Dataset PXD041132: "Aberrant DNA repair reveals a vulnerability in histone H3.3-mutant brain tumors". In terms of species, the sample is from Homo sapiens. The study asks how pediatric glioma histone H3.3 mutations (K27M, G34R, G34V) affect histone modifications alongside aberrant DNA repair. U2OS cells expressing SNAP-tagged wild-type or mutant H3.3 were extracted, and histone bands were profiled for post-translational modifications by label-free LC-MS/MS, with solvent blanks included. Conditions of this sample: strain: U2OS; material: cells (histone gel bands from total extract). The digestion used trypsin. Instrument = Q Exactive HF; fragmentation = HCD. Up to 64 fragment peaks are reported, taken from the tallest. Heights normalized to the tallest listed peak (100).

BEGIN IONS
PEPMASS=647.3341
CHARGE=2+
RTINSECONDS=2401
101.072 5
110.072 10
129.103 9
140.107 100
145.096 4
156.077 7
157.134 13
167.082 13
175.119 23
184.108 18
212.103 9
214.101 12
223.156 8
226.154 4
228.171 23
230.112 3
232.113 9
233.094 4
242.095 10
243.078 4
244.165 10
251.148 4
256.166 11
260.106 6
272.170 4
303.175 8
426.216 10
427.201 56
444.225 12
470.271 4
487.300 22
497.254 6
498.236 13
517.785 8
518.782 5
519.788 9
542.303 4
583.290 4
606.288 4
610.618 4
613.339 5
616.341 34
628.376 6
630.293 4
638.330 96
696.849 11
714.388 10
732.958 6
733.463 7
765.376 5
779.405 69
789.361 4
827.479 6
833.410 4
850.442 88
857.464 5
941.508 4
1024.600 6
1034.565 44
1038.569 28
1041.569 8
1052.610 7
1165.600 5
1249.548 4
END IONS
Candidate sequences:
1. QMK(+56.03)AYEK(+56.03)QR | fairly confident, 90%
Modifications: propionylation on K3 and propionylation on K7; Monoisotopic mass: 1292.6547 Da; Share of listed intensity explained: 60%; Bonds covered: 8 of 8; Source protein: Nitric oxide synthase-interacting protein (NOSIP, Q9Y314); Measured neutral mass: 1292.654 Da
Identified fragments:
- 638.330: precursor-18^2
- 850.442: y6
- 779.405: y5
- 427.201: b3-17
- 1034.565: y7
- 616.341: y4
- 228.171: K(+56.03)A-28 internal
- 175.119: y1
- 487.300: y3
- 498.236: b4-17
- 444.225: b3
- 256.166: K(+56.03)A internal
- 242.095: b2-18
- 426.216: b3-18
- 232.113: a2
- 517.785: y7^2
- 303.175: y2
- 497.254: b4-18
- 260.106: b2
- 101.072: a1
- 1165.600: y8
- 470.271: y3-17
- 789.361: b6-18
- 243.078: b2-17
- 833.410: y6-17